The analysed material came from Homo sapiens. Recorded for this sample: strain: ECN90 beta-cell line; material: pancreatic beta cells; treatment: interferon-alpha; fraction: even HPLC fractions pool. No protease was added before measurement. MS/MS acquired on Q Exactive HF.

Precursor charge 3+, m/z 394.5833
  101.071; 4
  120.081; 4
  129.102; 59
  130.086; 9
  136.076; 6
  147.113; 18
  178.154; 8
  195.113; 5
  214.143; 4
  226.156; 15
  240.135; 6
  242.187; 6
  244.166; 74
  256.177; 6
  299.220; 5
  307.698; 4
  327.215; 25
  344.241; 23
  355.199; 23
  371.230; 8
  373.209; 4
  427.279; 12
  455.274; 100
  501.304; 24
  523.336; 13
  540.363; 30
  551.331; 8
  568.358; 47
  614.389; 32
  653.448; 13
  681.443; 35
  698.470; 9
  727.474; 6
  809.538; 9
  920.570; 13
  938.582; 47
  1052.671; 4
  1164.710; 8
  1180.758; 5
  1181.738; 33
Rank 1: RVAQILKEPK
Match probability: 99%
Close rivals: none in contention
Modified residues: none | Precursor error: -0.9 ppm | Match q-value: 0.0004 | Protein: ATP synthase peripheral stalk subunit OSCP, mitochondrial (ATP5PO, P48047) | Protein positions: 64-73
Labelled peaks:
101.07  immonium Q
120.08  b2-NH3(2+)
129.10  y1-H2O
130.09  y1-NH3
147.11  y1
226.16  y2-H2O
242.19  int LK
244.17  y2
256.18  b2
299.22  a3
307.70  y5(2+)
327.22  b3
355.20  y3-H2O
371.23  int LKE
373.21  y3
427.28  a4
455.27  b4
501.30  y4
540.36  a5
551.33  b5-NH3
568.36  b5
614.39  y5
653.45  a6
681.44  b6
727.47  y6
809.54  b7
920.57  b8-H2O
938.58  b8
1181.74  p